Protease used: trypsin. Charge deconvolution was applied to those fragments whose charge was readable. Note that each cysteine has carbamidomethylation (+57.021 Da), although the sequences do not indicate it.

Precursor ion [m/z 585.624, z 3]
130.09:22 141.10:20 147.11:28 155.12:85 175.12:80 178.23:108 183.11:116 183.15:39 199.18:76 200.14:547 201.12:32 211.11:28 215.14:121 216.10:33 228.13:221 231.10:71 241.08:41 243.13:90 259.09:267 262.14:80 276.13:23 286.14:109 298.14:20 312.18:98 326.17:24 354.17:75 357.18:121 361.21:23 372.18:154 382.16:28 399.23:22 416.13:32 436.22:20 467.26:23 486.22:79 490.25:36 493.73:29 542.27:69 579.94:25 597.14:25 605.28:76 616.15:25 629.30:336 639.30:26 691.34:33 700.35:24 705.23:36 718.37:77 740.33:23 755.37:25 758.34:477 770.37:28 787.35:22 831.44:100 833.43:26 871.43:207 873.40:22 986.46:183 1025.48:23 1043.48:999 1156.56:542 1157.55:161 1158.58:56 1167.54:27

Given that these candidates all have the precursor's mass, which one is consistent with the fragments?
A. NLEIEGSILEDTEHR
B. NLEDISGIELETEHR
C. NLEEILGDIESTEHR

C - NLEEILGDIESTEHR.

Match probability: 99%
Peak labels:
y9 1043.48
a2 200.14
y10 1156.56
y6 758.34
y5 629.30
int EE 259.09
b2 228.13
y7 871.43
y8 986.46
int LEE 372.18
int LE-CO 215.14
b3 357.18
int LGD 286.14
y2 312.18
int LE 243.13
y1 175.12
b4 486.22
int LEE-H2O 354.17
int TE 231.10
y4 542.27
int EE-H2O 241.08
y12-NH3 2+ 691.34
y8 2+ 493.73
b2-NH3 211.11
y13-H2O 2+ 755.37
y6-H2O 740.33
y9-H2O 1025.48
int ILGD 399.23
y7 2+ 436.22